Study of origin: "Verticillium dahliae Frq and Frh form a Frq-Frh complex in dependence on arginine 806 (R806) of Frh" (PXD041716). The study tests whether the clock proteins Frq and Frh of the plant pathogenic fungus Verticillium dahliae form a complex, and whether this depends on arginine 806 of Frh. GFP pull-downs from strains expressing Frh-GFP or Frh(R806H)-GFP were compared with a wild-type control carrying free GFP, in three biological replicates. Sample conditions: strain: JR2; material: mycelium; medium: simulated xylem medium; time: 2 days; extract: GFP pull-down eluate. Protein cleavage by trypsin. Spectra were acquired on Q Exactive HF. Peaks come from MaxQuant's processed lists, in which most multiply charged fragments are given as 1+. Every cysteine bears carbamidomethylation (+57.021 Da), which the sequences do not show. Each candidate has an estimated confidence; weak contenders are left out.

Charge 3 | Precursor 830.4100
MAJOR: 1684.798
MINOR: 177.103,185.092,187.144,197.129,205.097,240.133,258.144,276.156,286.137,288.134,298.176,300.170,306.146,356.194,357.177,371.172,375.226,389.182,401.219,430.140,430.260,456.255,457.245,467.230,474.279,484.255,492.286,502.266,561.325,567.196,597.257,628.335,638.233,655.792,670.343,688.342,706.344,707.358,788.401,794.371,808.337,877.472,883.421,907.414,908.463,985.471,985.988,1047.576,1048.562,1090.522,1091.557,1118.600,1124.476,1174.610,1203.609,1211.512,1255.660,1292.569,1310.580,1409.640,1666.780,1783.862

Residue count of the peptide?
23 residues in total.

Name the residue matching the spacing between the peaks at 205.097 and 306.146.
The gap comes to 101.049. The residue that fits is threonine (T), residue mass 101.048.

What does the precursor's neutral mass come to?
2488.208 Da, from (m/z − 1.00728) × 3.

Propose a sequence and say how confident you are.
GFTTLWVPGCDHAGISTQSVVEK
Estimated confidence: 99%

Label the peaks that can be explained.
177.103 a2
197.129 internal-VP
205.097 b2
258.144 y2-H2O
276.156 y2
288.134 b3-H2O
300.170 internal-LW
306.146 b3
375.226 y3
389.182 b4-H2O
401.219 internal-TLW
430.140 internal-PGCD
502.266 b5-H2O
561.325 y5
567.196 internal-PGCDH
628.335 y12 2+
638.233 internal-PGCDHA
688.342 b6-H2O
706.344 b6
794.371 y15 2+
877.472 y8
883.421 y17-H2O 2+
985.471 y18 2+
1047.576 y10
1118.600 y11
1255.660 y12
1666.780 y16-H2O
1684.798 y16
1783.862 y17

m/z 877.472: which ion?
m/z 877.472: y8, the last 8 residues (STQSVVEK), charge 1+.